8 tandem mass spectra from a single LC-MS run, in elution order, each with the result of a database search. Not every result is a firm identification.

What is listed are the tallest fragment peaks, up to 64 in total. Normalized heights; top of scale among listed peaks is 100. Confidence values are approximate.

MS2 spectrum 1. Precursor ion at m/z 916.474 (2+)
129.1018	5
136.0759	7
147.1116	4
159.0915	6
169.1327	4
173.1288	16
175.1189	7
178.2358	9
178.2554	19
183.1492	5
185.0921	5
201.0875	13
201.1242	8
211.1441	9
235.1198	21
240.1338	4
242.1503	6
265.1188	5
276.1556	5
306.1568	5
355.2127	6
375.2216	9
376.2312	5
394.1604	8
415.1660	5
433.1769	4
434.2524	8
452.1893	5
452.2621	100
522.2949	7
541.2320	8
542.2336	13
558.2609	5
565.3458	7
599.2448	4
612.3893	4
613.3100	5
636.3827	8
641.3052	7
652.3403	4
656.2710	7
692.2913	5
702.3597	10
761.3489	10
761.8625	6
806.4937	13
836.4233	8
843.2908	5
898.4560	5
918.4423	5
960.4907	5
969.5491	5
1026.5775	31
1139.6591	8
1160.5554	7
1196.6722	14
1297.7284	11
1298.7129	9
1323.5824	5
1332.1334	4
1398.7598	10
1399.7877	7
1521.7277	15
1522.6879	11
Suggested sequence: EAMTTTGIGYGIAIPHAK at M+1 - 0.99
Mods: none
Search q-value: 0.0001
Assignments:
y1-H2O	129.1018
Imm-Y	136.0759
y1	147.1116
IP-CO internal	183.1492
b2	201.0875
y2-NH3	201.1242
IP internal	211.1441
PH internal	235.1198
GIA internal	242.1503
PHA internal	306.1568
y3	355.2127
b4-H2O	415.1660
b4	433.1769
y4-H2O	434.2524
y4	452.2621
y5	565.3458
y6	636.3827
b7	692.2913
y8	806.4937
y9	969.5491
y10	1026.5775
y11	1139.6591
y12	1196.6722
y13	1297.7284
y14	1398.7598

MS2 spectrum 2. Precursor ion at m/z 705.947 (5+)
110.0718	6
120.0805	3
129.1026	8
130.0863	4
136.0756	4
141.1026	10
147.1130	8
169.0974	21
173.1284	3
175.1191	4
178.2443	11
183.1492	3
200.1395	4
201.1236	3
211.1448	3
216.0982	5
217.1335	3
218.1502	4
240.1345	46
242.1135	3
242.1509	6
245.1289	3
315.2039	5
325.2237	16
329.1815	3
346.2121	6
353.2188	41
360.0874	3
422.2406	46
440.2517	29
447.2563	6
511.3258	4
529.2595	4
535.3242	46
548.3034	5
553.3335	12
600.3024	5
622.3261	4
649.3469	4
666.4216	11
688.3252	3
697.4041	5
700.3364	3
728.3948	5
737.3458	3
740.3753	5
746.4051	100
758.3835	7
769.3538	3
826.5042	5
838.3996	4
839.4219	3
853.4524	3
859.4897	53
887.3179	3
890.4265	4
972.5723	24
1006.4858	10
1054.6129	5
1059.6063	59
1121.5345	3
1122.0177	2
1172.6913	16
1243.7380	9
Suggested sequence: FPIGGTGAGVTNIVHTQGYIHC[+57.0215]HTPATDASSMVK at M+1 - 0.55; alternatively FPIGGTGAGVTN[+0.9840]IVHTQGYIHC[+57.0215]HTPATDASSMVK - 0.05; alternatively another sequence or form - 0.40
Assignments for the first candidate:
Imm-H	110.0718
Imm-F	120.0805
y1-H2O	129.1026
y1-NH3	130.0863
Imm-Y	136.0756
y1	147.1130
a2	217.1335
b2	245.1289
y6	622.3261
y7	737.3458
b9-H2O	740.3753
b9	758.3835
y8	838.3996
y10	1006.4858

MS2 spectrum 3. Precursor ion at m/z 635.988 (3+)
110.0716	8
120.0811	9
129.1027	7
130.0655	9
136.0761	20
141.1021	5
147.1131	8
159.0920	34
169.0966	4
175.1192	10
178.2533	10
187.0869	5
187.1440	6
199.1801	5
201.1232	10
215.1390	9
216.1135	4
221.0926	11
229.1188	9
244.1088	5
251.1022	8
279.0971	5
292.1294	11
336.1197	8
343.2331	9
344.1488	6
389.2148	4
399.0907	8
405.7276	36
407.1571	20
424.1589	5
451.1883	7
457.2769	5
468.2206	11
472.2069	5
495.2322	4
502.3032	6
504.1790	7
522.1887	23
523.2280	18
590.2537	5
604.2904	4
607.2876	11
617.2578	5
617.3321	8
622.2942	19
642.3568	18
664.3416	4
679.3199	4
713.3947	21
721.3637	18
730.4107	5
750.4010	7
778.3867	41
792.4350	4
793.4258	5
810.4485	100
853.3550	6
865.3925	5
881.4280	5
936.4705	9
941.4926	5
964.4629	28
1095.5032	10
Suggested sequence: N[+0.9840]GGHGVVVGWMPAGQNPVK at M+1 - 0.90
Mods: deamidation on N1
Assignments:
Imm-H	110.0716
y1-H2O	129.1027
PA-CO internal	141.1021
y1	147.1131
Imm-W	159.0920
PA internal	169.0966
GW-CO internal	216.1135
GW internal	244.1088
y3	343.2331
y8^2	405.7276
b5	424.1589
y4	457.2769
PAGQN internal	468.2206
a6	495.2322
b6	523.2280
b7-H2O	604.2904
b7	622.2942
y6	642.3568
y7	713.3947
b8	721.3637
b9	778.3867
y8-NH3	793.4258
y8	810.4485
a10	936.4705
y9	941.4926
b10	964.4629
b11	1095.5032

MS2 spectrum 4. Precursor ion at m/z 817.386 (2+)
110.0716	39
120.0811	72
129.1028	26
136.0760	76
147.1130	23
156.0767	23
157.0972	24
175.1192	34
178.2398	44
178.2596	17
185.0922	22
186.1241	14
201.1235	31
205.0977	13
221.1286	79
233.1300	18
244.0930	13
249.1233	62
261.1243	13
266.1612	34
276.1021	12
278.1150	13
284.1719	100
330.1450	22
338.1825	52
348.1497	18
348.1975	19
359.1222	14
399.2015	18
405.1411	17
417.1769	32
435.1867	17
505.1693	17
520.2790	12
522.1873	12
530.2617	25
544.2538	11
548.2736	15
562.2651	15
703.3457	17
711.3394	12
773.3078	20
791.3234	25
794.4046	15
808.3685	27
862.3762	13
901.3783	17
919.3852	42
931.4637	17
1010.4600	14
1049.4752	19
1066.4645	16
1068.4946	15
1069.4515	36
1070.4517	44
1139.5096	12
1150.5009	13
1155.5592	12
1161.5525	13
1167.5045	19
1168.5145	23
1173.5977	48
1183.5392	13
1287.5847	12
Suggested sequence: TFVFEGSSDDFNIR - 0.40; alternatively another sequence or form - 0.60
Assignments:
Imm-F	120.0811
y1	175.1192
a2	221.1286
b2	249.1233
b3	348.1975
parent-H2O^2	808.3685
y9	1010.4600
y10	1139.5096

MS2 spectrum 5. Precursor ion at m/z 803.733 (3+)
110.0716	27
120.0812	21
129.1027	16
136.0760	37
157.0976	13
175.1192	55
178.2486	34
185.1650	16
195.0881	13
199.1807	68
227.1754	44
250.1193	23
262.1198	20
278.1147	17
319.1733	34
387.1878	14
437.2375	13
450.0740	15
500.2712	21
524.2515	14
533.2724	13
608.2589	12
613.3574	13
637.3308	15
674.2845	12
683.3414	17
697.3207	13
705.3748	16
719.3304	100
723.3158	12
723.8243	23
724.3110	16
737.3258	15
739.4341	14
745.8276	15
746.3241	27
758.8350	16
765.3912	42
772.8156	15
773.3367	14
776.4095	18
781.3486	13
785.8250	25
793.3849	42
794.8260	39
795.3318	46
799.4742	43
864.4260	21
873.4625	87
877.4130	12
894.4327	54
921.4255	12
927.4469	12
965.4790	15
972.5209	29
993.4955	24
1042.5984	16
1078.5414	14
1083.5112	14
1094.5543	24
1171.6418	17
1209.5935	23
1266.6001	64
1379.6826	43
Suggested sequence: VGAGALVGAGSTITEDVPAGSMALAR, carrying a potassium ion in place of a proton (+37.956 Da) at an undetermined site - 0.40; alternatively another sequence or form - 0.60
Assignments:
a2	129.1027
b2	157.0976
y1	175.1192
y9^2	437.2375
y7	705.3748
y8	776.4095
y9	873.4625
y19^2	921.4255
y10	972.5209

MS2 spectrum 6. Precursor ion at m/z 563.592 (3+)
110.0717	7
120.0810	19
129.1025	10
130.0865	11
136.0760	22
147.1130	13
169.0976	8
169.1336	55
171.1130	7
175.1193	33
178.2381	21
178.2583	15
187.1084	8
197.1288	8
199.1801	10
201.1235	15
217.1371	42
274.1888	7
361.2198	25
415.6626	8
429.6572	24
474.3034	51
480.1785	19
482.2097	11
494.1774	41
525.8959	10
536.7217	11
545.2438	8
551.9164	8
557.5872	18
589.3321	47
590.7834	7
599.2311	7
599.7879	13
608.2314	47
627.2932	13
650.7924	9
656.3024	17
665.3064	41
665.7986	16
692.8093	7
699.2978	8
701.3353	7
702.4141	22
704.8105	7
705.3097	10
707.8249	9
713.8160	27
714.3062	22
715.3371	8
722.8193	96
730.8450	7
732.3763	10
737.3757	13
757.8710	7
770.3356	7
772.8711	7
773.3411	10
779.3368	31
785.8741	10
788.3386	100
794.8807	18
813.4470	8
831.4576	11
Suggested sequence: LMDMSIEELDLSVR + a calcium ion in place of two protons (+37.947 Da) (site open) - 0.90
Assignments:
SV-H2O internal	169.0976
y1	175.1193
SV internal	187.1084
SI internal	201.1235
a2	217.1371
y2	274.1888
y3	361.2198
y4	474.3034
y13^3	525.8959
parent-H2O^3	557.5872
y5	589.3321
y10-H2O^2	590.7834
y10^2	599.7879
y11-H2O^2	656.3024
y11^2	665.3064
y6	702.4141
y12-H2O^2	713.8160
y12-NH3^2	714.3062
y12^2	722.8193
y13-H2O^2	779.3368
y13^2	788.3386
y7-H2O	813.4470
y7	831.4576

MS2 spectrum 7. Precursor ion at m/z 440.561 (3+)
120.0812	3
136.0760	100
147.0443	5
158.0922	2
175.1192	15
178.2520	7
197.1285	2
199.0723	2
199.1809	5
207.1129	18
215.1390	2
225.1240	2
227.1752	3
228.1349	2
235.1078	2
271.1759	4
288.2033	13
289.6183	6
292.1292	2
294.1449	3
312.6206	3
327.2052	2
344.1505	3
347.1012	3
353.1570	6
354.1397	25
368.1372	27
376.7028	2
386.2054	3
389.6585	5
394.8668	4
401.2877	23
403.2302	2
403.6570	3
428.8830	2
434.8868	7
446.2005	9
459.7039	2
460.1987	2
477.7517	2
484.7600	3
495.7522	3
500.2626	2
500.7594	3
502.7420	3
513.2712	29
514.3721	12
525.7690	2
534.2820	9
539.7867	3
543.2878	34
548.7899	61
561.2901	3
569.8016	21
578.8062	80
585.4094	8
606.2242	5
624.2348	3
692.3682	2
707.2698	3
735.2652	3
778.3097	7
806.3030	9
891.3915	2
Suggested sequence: YAGYLEALLIR, carrying a calcium ion in place of two protons (+37.947 Da) at an undetermined site - 0.90
Protein: Xylose isomerase (Moth_2026, Q2RGW7)
Assignments:
Imm-Y	136.0760
y1-NH3	158.0922
y1	175.1192
LL-CO internal	199.1809
a2	207.1129
LL internal	227.1752
b2	235.1078
y2-NH3	271.1759
y2	288.2033
b3	292.1292
y6^2	376.7028
y10^3	386.2054
y3	401.2877
parent-NH3^3	434.8868
y4	514.3721
y9-H2O^2	534.2820
y9^2	543.2878
y10-H2O^2	569.8016
y10^2	578.8062
y5	585.4094
a6	707.2698
b6	735.2652
a7	778.3097
b7	806.3030

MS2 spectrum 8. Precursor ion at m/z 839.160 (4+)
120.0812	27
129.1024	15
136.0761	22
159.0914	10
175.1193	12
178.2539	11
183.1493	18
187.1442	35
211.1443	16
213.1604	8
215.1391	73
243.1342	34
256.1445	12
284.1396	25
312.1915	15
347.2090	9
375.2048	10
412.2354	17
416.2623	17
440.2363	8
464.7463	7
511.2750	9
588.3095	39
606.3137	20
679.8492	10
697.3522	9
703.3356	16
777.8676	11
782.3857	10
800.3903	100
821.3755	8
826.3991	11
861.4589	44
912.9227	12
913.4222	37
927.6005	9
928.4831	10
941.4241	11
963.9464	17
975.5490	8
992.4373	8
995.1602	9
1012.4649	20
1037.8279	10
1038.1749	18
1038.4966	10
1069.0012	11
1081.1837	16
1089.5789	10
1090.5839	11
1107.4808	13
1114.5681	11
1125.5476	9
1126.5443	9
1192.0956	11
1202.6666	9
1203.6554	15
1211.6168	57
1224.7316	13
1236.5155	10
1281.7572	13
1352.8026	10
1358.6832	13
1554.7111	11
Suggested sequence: IEESDMYLRPDPSTFTIFPWKPN[+0.9840]GDAVAR - 0.90
Mods: deamidation on N23
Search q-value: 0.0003
Assignments:
Imm-F	120.0812
Imm-Y	136.0761
Imm-W	159.0914
y1	175.1193
a2	215.1391
b2	243.1342
PW-CO internal	256.1445
PW internal	284.1396
PWK internal	412.2354
y4	416.2623
y9^2	464.7463
y6	588.3095
y11^2	606.3137
y12^2	679.8492
y7	703.3356
y8-H2O	782.3857
y8	800.3903
y9	928.4831
y27^3	1037.8279
y10	1114.5681
y11	1211.6168
y12	1358.6832

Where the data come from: Source organism: Moorella thermoacetica ATCC 39073. Experimental condition: strain: ATCC 39073. Digest: trypsin. Setup: Orbitrap Fusion Lumos, HCD.